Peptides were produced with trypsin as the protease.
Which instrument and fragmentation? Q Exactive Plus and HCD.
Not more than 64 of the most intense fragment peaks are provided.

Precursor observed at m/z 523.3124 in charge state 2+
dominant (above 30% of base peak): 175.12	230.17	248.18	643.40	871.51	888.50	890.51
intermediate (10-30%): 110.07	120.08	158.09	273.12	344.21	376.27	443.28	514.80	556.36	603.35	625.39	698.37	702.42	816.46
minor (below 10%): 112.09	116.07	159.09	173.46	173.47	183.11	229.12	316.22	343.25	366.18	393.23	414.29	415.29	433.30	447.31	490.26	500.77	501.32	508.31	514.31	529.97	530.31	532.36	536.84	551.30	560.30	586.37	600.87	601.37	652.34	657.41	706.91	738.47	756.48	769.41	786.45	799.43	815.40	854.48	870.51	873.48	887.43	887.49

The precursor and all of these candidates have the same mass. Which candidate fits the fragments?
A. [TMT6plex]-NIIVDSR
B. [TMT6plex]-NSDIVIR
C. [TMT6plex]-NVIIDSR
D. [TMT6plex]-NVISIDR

Answer: D ([TMT6plex]-NVISIDR). Matched fragment ions of the b and y series: 4 for A, 4 for B, 8 for C and 10 for D.

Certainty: almost certain, 99%
Assignments: imm(R-17) 112.09 | y1-17 158.09 | y1 175.12 | internal ID 229.12 | cleaved tag 230.17 | y2-17 273.12 | a1 316.22 | b1 344.21 | a2 415.29 | b2 443.28 | y4 490.26 | precursor-18^2+ 514.31 | precursor-17^2+ 514.80 | b3 556.36 | y5 603.35 | b4-18 625.39 | b4 643.40 | y6 702.42 | b5-18 738.47 | b5 756.48 | b6-17 854.48 | b6 871.51